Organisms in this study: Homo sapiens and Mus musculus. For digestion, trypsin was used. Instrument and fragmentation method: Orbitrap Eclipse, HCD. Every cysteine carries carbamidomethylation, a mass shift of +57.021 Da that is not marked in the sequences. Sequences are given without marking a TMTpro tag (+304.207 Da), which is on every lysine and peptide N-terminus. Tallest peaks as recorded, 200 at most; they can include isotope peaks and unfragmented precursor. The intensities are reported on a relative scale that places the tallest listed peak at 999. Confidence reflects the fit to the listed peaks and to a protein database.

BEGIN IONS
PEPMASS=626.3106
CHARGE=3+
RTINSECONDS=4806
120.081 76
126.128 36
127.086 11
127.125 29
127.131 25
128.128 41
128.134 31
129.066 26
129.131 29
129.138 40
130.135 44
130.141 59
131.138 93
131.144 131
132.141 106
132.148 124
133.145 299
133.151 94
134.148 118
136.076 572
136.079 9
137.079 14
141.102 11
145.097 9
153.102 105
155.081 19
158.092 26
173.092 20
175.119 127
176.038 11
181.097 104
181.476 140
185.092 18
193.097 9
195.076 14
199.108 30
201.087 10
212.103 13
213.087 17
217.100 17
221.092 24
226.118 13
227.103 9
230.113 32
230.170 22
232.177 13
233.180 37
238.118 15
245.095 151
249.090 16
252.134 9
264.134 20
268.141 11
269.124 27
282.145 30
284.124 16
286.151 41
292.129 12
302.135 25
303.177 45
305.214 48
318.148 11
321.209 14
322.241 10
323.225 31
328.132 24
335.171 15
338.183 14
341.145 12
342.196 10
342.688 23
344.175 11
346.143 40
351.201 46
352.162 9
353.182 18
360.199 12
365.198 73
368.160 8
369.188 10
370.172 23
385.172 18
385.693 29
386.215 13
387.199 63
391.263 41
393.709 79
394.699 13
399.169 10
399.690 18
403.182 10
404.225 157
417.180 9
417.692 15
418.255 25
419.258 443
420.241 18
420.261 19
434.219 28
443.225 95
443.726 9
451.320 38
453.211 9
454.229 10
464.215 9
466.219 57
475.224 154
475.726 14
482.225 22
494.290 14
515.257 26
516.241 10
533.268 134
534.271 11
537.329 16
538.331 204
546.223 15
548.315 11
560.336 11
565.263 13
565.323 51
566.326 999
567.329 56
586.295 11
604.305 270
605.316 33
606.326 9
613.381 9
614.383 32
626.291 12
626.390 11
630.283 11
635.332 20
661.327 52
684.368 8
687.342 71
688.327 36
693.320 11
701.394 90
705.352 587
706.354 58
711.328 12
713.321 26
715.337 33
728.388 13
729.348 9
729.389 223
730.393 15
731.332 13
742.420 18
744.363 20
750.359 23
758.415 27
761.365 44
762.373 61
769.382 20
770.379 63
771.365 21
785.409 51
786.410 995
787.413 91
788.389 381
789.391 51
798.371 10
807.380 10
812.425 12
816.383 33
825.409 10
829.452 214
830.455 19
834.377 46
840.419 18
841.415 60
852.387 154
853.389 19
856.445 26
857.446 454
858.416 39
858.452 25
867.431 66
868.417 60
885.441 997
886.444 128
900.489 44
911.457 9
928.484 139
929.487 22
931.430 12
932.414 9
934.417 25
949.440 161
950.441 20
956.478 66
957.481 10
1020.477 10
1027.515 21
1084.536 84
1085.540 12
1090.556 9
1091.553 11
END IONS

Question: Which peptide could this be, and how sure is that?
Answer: {"NFYGAAPM[Oxidation]TAETQR": 0.99}

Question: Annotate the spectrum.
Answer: 120.081 -> F immonium, 126.128 -> reporter ion, 127.125 -> reporter ion, 127.131 -> reporter ion, 128.128 -> reporter ion, 128.134 -> reporter ion, 129.066 -> GA internal, 129.131 -> reporter ion, 129.138 -> reporter ion, 130.135 -> reporter ion, 130.141 -> reporter ion, 131.138 -> reporter ion, 131.144 -> reporter ion, 132.141 -> reporter ion, 132.148 -> reporter ion, 133.145 -> reporter ion, 133.151 -> reporter ion, 134.148 -> reporter ion, 136.076 -> Y immonium, 137.079 -> Y immonium+i, 145.097 -> TA-CO internal, 155.081 -> TA-H2O internal, 158.092 -> y1-NH3, 173.092 -> TA internal, 175.119 -> y1, 193.097 -> YG-CO internal, 201.087 -> AE internal, 212.103 -> TQ-H2O internal, 217.100 -> PM[Oxidation]-CO internal, 221.092 -> YG internal, 230.113 -> TQ internal, 245.095 -> PM[Oxidation] internal, 249.090 -> M[Oxidation]T internal, 284.124 -> TAE-H2O internal, 286.151 -> y2-NH3, 292.129 -> YGA internal, 302.135 -> TAE internal, 303.177 -> y2, 305.214 -> cleaved tag, 328.132 -> PM[Oxidation]T-H2O internal, 344.175 -> y6-H2O²⁺, 346.143 -> PM[Oxidation]T internal, 353.182 -> y6²⁺, 368.160 -> FYG internal, 386.215 -> y3-H2O, 387.199 -> y3-NH3, 391.263 -> a1, 403.182 -> TAET internal, 404.225 -> y3, 417.180 -> APM[Oxidation]T internal, 417.692 -> y7-H2O²⁺, 419.258 -> b1, 420.261 -> b1+i, 443.225 -> y8-CH4SO²⁺, 443.726 -> y8-CH4SO²⁺+i, 466.219 -> y8-H2O²⁺, 475.224 -> y8²⁺, 475.726 -> y8²⁺+i, 515.257 -> y4-H2O, 516.241 -> y4-NH3, 533.268 -> y4, 534.271 -> y4+i, 538.331 -> a2, 546.223 -> PM[Oxidation]TAE internal, 548.315 -> b2-H2O, 566.326 -> b2, 567.329 -> b2+i, 586.295 -> y5-H2O, 604.305 -> y5, 687.342 -> y6-H2O, 688.327 -> y6-NH3, 701.394 -> a3, 705.352 -> y6, 706.354 -> y6+i, 729.389 -> b3, 730.393 -> b3+i, 758.415 -> a4, 769.382 -> b4-NH3, 786.410 -> b4, 787.413 -> b4+i, 788.389 -> y7-CH4SO, 789.391 -> y7-CH4SO+i, 829.452 -> a5, 830.455 -> a5+i, 834.377 -> y7-H2O, 840.419 -> b5-NH3, 852.387 -> y7, 853.389 -> y7+i, 857.446 -> b5, 858.452 -> b5+i, 885.441 -> y8-CH4SO, 886.444 -> y8-CH4SO+i, 900.489 -> a6, 911.457 -> b6-NH3, 928.484 -> b6, 929.487 -> b6+i, 931.430 -> y8-H2O, 932.414 -> y8-NH3, 949.440 -> y8, 950.441 -> y8+i, 956.478 -> y9-CH4SO, 957.481 -> y9-CH4SO+i, 1020.477 -> y9, 1027.515 -> y10-CH4SO, 1084.536 -> y11-CH4SO, 1085.540 -> y11-CH4SO+i